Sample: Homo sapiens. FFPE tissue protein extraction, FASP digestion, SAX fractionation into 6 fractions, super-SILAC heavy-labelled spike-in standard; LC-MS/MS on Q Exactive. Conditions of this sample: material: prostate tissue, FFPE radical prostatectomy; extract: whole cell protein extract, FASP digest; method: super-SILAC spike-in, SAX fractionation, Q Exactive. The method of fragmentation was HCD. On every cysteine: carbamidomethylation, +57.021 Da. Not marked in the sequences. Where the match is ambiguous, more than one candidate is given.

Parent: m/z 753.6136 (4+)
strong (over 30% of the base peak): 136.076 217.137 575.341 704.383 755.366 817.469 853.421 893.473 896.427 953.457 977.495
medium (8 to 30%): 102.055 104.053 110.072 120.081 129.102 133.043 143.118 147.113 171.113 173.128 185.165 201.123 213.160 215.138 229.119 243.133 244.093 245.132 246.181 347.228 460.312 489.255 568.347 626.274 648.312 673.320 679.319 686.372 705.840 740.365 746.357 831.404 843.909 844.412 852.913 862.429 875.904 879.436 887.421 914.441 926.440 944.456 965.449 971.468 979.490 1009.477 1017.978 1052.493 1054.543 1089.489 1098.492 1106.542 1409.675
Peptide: MLSLSHQEKPEEPPTSNECLEDITVK
Confidence: 0.99
Modifications: only the fixed ones
Precursor error: -0.4 ppm
Observed mass: 3010.425 Da
Peak annotations: 704.38 y6; 817.47 y7; 977.50 y8; 217.14 a2; 896.43 b16 2+; 853.42 b15 2+ isotope; 575.34 y5; 953.46 b17 2+; 147.11 y1; 1017.98 b18 2+; 347.23 y3; 245.13 b2; 852.91 b15 2+; 133.04 immonium C(cam); 887.42 b16-H2O 2+; 102.06 immonium E; 844.41 b15-NH3 2+; 129.10 y1-H2O; 1106.54 y9; 244.09 internal NE; 201.12 internal LS; 1409.68 b12; 173.13 internal LS-CO; 243.13 internal LE; 626.27 internal PPTSNE; 843.91 b15-H2O 2+; 460.31 y4; 1089.49 b19-NH3 2+; 686.37 y6-H2O; 246.18 y2; 1009.48 b18-NH3 2+; 926.44 b8; 944.46 b17-H2O 2+; 104.05 immonium M; 215.14 internal IT; 229.12 internal DI; 489.26 y8 2+; 1054.54 b9; 110.07 immonium H